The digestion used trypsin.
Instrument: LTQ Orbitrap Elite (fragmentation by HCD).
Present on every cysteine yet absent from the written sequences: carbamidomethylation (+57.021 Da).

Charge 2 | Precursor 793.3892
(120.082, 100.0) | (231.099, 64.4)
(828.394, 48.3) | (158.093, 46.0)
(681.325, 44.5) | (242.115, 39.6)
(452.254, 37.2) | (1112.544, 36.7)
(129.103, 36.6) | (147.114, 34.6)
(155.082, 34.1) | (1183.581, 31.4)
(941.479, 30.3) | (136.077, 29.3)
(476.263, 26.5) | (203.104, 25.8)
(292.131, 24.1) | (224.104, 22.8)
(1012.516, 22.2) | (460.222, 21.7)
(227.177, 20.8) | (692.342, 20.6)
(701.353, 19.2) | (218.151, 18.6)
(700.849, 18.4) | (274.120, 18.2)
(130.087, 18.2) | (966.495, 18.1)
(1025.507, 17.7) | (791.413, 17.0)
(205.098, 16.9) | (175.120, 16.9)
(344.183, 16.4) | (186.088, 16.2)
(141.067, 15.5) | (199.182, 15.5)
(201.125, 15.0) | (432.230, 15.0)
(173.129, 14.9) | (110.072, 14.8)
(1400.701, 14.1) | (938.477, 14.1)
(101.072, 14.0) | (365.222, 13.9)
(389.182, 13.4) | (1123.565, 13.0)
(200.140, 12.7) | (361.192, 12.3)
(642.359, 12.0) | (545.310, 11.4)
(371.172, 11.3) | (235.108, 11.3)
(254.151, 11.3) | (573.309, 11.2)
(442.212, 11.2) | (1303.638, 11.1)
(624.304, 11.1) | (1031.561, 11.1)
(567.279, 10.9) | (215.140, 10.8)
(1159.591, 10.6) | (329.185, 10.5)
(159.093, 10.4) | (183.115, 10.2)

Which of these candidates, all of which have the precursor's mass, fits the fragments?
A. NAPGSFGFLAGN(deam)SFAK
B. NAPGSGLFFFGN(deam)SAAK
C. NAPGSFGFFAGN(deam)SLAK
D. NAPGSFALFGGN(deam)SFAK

D: NAPGSFALFGGN(deam)SFAK. Matched ions (b and y): 12 for A, 7 for B, 8 for C and 15 for D.

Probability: 99%
Interpreted peaks: Imm-F = 120.082 | y1-H2O = 129.103 | y1-NH3 = 130.087 | y1 = 147.114 | a2 = 158.093 | b2 = 186.088 | y2-H2O = 200.140 | y2-NH3 = 201.125 | y2 = 218.151 | int(PGS-H2O) = 224.104 | int(PGS) = 242.115 | int(GSF-H2O) = 274.120 | int(GSF) = 292.131 | y3 = 365.222 | int(PGSF) = 389.182 | y4 = 452.254 | int(PGSFA) = 460.222 | y5 = 567.279 | int(PGSFAL) = 573.309 | y6 = 624.304 | y7 = 681.325 | y14-NH3++ = 692.342 | y14++ = 700.849 | y14++ isotope = 701.353 | y8 = 828.394 | y9 = 941.479 | y10 = 1012.516 | y11 = 1159.591 | y13 = 1303.638 | y14 = 1400.701